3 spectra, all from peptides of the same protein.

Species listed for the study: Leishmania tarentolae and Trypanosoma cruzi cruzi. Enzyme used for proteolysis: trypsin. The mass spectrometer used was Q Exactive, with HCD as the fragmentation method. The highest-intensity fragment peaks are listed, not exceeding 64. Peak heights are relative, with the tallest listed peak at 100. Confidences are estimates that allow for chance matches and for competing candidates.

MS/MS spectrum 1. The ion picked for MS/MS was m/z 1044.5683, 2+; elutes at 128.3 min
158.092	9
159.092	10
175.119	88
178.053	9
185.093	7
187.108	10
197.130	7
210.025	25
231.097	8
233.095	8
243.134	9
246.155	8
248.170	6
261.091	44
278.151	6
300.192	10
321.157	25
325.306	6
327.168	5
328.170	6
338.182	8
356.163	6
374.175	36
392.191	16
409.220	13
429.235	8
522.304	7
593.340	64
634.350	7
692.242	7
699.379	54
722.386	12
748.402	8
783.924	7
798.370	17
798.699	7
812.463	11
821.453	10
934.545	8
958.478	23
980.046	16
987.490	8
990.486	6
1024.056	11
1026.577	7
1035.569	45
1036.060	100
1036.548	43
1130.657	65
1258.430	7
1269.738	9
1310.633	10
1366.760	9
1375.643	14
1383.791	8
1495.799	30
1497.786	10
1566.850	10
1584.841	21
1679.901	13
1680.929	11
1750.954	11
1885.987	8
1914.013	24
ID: EMILNSNRPVLVEALAYR, 99%
Fragment annotation:
  158.092 y1-NH3+
  175.119 y1+
  197.130 int PV
  233.095 a2+
  261.091 b2+
  321.157 y2-NH3+
  338.182 y2+
  356.163 b3-H2O+
  374.175 b3+
  392.191 y3-NH3+
  409.220 y3+
  522.304 y4+
  593.340 y5+
  634.350 b11++
  722.386 y6+
  748.402 b13++
  783.924 b14++
  821.453 y7+
  934.545 y8+
  958.478 b8+
  980.046 y17++
  1035.569 precursor-H2O++
  1036.060 precursor-NH3++
  1130.657 y10+
  1269.738 y11-NH3+
  1366.760 b12+
  1383.791 y12-NH3+
  1495.799 b13+
  1566.850 b14+
  1584.841 y14-NH3+
  1679.901 b15+
  1750.954 b16+
  1914.013 b17+

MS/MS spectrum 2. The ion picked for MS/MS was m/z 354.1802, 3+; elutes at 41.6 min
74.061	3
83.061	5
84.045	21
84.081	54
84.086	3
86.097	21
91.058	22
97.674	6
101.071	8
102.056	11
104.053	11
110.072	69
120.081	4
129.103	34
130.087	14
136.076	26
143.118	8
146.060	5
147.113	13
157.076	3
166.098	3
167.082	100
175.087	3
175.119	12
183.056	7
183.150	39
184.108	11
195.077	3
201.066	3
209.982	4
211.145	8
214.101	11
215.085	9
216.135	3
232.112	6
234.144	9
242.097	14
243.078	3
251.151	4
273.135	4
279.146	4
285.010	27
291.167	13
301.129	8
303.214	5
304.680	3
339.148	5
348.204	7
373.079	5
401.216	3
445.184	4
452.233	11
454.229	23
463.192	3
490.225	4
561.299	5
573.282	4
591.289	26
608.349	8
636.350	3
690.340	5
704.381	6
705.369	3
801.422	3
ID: QMPIHYGSK, 99%
Fragment annotation:
  74.061 y1++
  84.045 immonium Q-NH3
  84.081 immonium K-NH3
  86.097 immonium L/I
  101.071 a1+
  104.053 immonium M
  110.072 immonium H
  129.103 y1-H2O+
  130.087 y1-NH3+
  136.076 immonium Y
  147.113 y1+
  216.135 y2-H2O+
  232.112 a2+
  234.144 y2+
  242.097 b2-H2O+
  243.078 b2-NH3+
  291.167 y3+
  339.148 b3-H2O+
  348.204 int PIH
  401.216 y7++
  445.184 int HYGS
  452.233 b4-H2O+
  454.229 y4+
  573.282 y5-H2O+
  591.289 y5+
  704.381 y6+
  801.422 y7+

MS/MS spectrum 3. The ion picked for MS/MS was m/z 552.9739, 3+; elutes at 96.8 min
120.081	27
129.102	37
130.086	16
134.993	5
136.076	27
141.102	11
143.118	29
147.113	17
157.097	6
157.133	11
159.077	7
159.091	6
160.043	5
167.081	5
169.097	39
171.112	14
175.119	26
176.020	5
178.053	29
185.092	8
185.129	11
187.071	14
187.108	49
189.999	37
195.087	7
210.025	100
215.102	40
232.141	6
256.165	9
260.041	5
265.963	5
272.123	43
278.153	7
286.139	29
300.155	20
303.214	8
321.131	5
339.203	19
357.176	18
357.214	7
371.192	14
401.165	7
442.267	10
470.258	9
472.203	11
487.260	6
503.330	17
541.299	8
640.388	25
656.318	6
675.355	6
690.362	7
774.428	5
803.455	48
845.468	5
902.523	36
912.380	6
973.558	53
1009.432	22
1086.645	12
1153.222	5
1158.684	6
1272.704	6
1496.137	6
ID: VDGLDALAVYHTVRK, 99%
Fragment annotation:
  129.102 y1-H2O+
  130.086 y1-NH3+
  136.076 immonium Y
  147.113 y1+
  187.108 a2+
  215.102 b2+
  256.165 int ALA
  272.123 b3+
  286.139 int DGL
  300.155 int LDA
  303.214 y2+
  357.176 int GLDA
  371.192 int DALA
  401.165 int DGLD
  503.330 y4+
  640.388 y5+
  803.455 y6+
  902.523 y7+
  973.558 y8+
  1086.645 y9+
  1272.704 y11+

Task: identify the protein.
2-oxoisovalerate dehydrogenase subunit alpha (LtaPh_2116300, A0A640KG17, Leishmania tarentolae).

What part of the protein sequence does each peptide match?
QMPIHYGSK (209-217), VDGLDALAVYHTVRK (334-348), EMILNSNRPVLVEALAYR (351-368).

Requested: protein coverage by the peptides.
9% coverage, from 42 of 479 residues.